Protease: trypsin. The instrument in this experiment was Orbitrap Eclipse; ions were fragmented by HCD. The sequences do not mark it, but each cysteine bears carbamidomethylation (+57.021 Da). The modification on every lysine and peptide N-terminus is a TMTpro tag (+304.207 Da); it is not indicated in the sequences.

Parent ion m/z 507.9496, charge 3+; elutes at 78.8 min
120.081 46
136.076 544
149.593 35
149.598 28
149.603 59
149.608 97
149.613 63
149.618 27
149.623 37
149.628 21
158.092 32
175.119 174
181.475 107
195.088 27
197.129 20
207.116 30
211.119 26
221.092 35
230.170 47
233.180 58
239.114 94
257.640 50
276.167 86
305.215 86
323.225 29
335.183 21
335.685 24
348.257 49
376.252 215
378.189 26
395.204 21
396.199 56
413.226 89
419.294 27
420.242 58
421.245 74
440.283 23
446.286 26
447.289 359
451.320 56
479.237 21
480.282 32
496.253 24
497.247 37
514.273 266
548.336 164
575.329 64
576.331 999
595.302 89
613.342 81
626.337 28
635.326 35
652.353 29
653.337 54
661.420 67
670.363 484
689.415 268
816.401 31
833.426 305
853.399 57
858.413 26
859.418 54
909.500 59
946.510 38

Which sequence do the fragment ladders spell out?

Given a precursor m/z of 507.9496 and a charge of 3+, the neutral mass equals 1520.827 Da.

y ladder as read from the C-terminus, with water plus a proton (19.018) as the base:
y1 175.119: +156.101 = R
y2 276.167: +101.048 = T
y3 413.226: +137.059 = H
y4 514.273: +101.047 = T
y5 613.342: +99.069 = V
y6 670.363: +57.021 = G
y7 833.426: +163.063 = Y
y8 946.510: +113.084 = L/I
From the last y ion to the whole peptide (MH+): 575.32 = a gap that fits D + R, after taking off the terminal +304.21 (order open)

Reading the b ions from the N-terminus, with a proton (1.007) as the start:
b1 376.252: +375.245 = A with the terminal +304.21
b2 447.289: +71.037 = A
b3 576.331: +129.042 = E
b4 689.415: +113.084 = L/I
b6 909.500: +220.085 = a gap that fits G + Y (order open)

For the matched peptide, AAEIYGVTHTR, the calculated mass is 1520.827 Da. The masses do not tell L from I, so that choice is not read from the ladders.

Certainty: 99%
Assignments:
| m/z | ion |
|---|---|
| 175.119 | y1+ |
| 276.167 | y2+ |
| 413.226 | y3+ |
| 207.116 | y3++ |
| 514.273 | y4+ |
| 257.640 | y4++ |
| 613.342 | y5+ |
| 670.363 | y6+ |
| 335.685 | y6++ |
| 833.426 | y7+ |
| 946.510 | y8+ |
| 376.252 | b1+ |
| 447.289 | b2+ |
| 576.331 | b3+ |
| 689.415 | b4+ |
| 909.500 | b6+ |
| 158.092 | y1-NH3+ |
| 396.199 | y3-NH3+ |
| 497.247 | y4-NH3+ |
| 652.353 | y6-H2O+ |
| 653.337 | y6-NH3+ |
| 816.401 | y7-NH3+ |
| 348.257 | a1+ |
| 419.294 | a2+ |
| 548.336 | a3+ |
| 661.420 | a4+ |
| 211.119 | internal TH-CO |
| 221.092 | internal YG |
| 239.114 | internal TH |
| 395.204 | internal GVTH |
| 136.076 | immonium Y |
| 305.215 | cleaved tag |